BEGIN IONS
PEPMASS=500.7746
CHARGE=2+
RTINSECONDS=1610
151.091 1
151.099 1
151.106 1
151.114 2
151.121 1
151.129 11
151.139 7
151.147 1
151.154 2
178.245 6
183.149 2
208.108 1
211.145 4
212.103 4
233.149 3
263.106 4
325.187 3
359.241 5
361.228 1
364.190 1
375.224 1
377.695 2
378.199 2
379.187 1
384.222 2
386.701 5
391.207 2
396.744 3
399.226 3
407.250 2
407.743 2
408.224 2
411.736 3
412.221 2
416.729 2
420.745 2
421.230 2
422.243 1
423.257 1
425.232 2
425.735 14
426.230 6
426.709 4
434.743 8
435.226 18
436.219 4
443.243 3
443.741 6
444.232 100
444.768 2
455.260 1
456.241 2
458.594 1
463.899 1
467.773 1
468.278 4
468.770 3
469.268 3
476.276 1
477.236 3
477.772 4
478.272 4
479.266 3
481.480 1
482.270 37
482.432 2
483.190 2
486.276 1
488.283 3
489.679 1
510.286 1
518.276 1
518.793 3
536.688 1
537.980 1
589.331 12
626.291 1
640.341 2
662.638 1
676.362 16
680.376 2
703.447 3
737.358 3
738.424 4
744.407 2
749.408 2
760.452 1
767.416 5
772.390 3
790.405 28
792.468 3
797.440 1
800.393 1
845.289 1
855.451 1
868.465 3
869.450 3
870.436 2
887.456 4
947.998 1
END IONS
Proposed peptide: LPNSTERAI
P(correct): 99%
Modified residues: none
Bond coverage: 7 of 8
Precursor neutral mass: 999.535 Da
Order taken from the database: R7-A8
Fragment assignments: 359.241 y3 +RAI, 488.283 y4 +E, 589.331 y5 +T, 676.362 y6 +S, 790.405 y7 +N, 887.456 y8 +P, 444.232 y8²⁺, 211.145 b2 +LP, 325.187 b3 +N, 412.221 b4 +S, 869.450 b8, 435.226 b8²⁺, 772.390 y7-H2O, 386.701 y7-H2O²⁺, 870.436 y8-NH3, 426.709 b8-NH3²⁺, 183.149 a2, 384.222 a4, 212.103 internal PN

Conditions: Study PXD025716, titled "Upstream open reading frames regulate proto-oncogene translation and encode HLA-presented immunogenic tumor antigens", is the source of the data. The sample was prepared from Homo sapiens. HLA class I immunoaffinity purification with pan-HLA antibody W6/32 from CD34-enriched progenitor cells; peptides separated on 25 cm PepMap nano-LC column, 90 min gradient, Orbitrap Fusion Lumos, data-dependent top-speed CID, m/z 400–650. The peptides went into the measurement without being digested by a protease. Acquired with CID fragmentation.